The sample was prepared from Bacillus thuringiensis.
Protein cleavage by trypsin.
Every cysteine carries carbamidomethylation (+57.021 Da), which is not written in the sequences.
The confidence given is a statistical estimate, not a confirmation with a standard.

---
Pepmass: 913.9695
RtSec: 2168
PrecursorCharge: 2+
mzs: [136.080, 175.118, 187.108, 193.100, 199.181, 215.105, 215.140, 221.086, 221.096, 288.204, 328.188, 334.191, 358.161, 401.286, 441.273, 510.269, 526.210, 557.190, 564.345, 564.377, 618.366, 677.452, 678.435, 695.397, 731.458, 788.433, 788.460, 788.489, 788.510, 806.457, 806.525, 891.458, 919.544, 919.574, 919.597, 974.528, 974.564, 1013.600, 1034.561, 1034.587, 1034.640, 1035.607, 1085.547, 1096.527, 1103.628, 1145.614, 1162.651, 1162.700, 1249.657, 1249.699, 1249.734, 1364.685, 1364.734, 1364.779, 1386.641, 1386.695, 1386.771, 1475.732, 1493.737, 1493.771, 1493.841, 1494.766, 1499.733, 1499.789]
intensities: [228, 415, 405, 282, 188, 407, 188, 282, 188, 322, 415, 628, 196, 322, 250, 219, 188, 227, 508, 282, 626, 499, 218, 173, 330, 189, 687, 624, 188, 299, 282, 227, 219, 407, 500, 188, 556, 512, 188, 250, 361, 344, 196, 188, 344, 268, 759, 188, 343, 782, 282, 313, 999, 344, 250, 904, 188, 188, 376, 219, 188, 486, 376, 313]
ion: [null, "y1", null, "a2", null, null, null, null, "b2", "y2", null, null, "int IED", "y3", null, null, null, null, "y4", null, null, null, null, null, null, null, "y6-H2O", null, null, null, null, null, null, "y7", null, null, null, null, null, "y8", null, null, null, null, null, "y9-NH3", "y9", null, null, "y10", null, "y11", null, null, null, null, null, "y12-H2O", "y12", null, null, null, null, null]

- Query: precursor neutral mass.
  1825.924 Da, the result of (m/z minus 1.00728) times 2.

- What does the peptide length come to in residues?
  Length: 15 residues.

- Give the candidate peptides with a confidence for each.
  #1 GYIEDSQDLEIYLIR [0.99]

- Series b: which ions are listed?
  b2.

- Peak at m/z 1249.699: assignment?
  You are looking at y10 at m/z 1249.699, which corresponds to the last 10 residues (SQDLEIYLIR), charge 1+.

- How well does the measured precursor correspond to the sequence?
  Theory gives m/z 913.9622; the error is then +8.0 ppm.